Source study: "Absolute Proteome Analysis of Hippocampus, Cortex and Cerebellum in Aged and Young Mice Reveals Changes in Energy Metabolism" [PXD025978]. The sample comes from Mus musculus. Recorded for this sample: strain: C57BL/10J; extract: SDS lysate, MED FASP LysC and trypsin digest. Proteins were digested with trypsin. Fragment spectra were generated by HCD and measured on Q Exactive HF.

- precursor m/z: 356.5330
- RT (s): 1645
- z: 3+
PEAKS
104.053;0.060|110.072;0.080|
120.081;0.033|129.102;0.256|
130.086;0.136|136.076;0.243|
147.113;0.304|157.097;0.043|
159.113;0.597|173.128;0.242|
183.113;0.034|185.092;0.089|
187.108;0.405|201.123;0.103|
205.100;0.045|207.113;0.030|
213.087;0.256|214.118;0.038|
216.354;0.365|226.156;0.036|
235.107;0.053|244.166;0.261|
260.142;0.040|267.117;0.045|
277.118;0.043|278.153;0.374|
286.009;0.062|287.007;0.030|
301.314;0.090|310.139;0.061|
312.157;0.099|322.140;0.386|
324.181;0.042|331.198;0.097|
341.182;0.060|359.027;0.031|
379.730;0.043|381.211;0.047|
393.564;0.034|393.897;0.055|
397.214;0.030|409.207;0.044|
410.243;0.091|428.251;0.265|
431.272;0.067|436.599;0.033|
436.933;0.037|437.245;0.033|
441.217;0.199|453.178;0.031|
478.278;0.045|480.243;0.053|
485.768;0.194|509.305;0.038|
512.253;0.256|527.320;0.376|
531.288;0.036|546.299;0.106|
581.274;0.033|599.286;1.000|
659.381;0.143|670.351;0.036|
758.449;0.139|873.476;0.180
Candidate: PPDVLDRQK
Estimated confidence: secure
Modified residues: none
Chemical formula: C46H78N14O15
Explained intensity: 21%
Bond coverage: 8 of 8
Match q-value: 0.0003
Termini: one end was not made by the enzyme
Order not shown by the fragments: none
Identified fragments: 129.102 is y1-H2O, 130.086 is y1-NH3, 147.113 is y1, 310.139 is b3, 324.181 is y8+++, 379.730 is y6++, 381.211 is a4, 397.214 is b7++, 409.207 is b4, 431.272 is y3, 437.245 is y7++, 485.768 is y8++, 546.299 is y4, 659.381 is y5, 758.449 is y6, 873.476 is y7